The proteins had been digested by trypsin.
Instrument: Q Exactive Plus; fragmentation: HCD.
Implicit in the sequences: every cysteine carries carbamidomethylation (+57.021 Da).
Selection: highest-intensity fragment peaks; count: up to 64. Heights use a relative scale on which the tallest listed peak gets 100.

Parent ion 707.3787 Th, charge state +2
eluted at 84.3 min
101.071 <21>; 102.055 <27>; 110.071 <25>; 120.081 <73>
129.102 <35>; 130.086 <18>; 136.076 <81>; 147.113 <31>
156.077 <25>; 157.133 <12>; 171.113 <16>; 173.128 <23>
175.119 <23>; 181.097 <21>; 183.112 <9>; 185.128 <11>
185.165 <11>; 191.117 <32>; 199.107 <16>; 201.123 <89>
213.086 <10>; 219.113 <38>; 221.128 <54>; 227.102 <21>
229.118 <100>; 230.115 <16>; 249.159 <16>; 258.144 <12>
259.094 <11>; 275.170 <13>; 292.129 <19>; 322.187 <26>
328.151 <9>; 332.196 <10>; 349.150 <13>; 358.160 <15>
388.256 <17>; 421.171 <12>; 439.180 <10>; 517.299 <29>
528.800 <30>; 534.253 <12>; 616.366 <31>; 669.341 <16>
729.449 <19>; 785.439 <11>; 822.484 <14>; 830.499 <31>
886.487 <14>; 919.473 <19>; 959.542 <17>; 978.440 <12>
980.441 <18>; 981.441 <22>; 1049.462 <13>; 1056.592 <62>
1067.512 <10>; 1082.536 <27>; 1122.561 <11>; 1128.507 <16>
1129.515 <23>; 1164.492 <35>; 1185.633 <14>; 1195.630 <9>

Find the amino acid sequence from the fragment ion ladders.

Precursor at m/z 707.3787 and 2+, hence neutral mass 1412.743 Da.

We read the y series from the C-terminus, starting from water plus a proton (19.018):
y1 147.113: +128.095 = K
y2 275.170: +128.057 = Q
y3 388.256: +113.086 = L/I
y4 517.299: +129.043 = E
y5 616.366: +99.067 = V
y6 729.449: +113.083 = L/I
y7 830.499: +101.050 = T
y8 959.542: +129.043 = E
y9 1056.592: +97.050 = P
y10 1185.633: +129.041 = E
From the final y ion to the full peptide (MH+): 228.12 = a mass that would fit D + L/I, or E + V

b ladder, read from the N-terminal end, beginning with a proton (1.007):
b2 229.118: +228.111 = a mass that would fit D + L/I, or E + V, or M + P
b3 358.160: +129.042 = E

Sequence with mass gaps: [gap 228.111]EPETLVELQK. I and L are not distinguished.

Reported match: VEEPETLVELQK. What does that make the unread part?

The gap of 228.111 is VE, calculated 228.111.
Total: 1412.740 Da calculated, 1412.743 Da from the precursor.

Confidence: 0.99
Assignments:
- y1, 147.11
- y2, 275.17
- y3, 388.26
- y4, 517.30
- y5, 616.37
- y6, 729.45
- y7, 830.50
- y8, 959.54
- y9, 1056.59
- y9^2+, 528.80
- y10, 1185.63
- b2, 229.12
- b3, 358.16
- y1-H2O, 129.10
- y1-NH3, 130.09
- y2-NH3, 258.14
- a2, 201.12
- internal PET, 328.15
- internal PETLVE, 669.34
- immonium Q, 101.07
- immonium E, 102.06